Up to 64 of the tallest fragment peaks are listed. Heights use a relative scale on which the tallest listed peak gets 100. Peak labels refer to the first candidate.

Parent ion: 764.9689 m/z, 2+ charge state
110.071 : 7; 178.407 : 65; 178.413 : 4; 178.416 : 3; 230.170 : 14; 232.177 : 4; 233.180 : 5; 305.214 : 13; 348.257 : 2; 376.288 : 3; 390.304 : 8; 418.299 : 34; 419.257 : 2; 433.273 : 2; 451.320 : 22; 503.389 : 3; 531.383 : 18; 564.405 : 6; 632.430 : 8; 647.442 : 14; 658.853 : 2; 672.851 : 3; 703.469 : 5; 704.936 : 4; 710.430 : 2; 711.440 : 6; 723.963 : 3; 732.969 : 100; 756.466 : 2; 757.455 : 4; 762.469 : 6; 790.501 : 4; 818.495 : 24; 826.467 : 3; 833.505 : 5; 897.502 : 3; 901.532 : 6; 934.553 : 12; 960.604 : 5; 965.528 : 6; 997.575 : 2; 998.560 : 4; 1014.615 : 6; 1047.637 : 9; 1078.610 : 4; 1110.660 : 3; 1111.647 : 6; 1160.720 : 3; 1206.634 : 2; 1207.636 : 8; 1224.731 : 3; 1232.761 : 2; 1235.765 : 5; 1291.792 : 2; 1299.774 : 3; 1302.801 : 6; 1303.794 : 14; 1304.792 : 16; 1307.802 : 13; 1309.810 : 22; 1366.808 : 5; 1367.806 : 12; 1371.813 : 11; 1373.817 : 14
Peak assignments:
| m/z | ion |
|---|---|
| 305.214 | intact tag |
| 390.304 | a1+ |
| 418.299 | b1+ |
| 451.320 | y1+ |
| 503.389 | a2+ |
| 531.383 | b2+ |
| 564.405 | y2+ |
| 632.430 | b3+ |
| 647.442 | y3-CH4SO+ |
| 703.469 | b4+ |
| 711.440 | y3+ |
| 732.969 | precursor-CH4SO++ |
| 762.469 | y4-CH4SO+ |
| 790.501 | a5+ |
| 818.495 | b5+ |
| 826.467 | y4+ |
| 833.505 | y5-CH4SO+ |
| 897.502 | y5+ |
| 901.532 | b6-CH4SO+ |
| 934.553 | y6-CH4SO+ |
| 965.528 | b6+ |
| 998.560 | y6+ |
| 1014.615 | b7-CH4SO+ |
| 1047.637 | y7-CH4SO+ |
| 1078.610 | b7+ |
| 1111.647 | y7+ |
Best match: [TMTpro]-LITADM[Oxidation]IK[TMTpro] 0.99
Chemical formula: C56[13C]14H123N11[15N]4O19S; Theoretical neutral mass: 1527.9191 Da; Error: +2.7 ppm; Bonds covered: 7 of 7; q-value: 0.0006; Cleavage: one end was not made by the enzyme; Order taken from the database: none

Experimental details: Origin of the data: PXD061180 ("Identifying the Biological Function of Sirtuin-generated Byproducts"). The sample was sourced from Homo sapiens. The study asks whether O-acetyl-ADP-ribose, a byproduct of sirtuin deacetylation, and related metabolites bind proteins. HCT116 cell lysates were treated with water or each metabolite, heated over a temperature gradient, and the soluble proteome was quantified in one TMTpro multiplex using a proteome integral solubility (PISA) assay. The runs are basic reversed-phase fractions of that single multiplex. Digestion enzyme: trypsin. The fragmentation method was HCD, and the measurements were made on Orbitrap Fusion Lumos.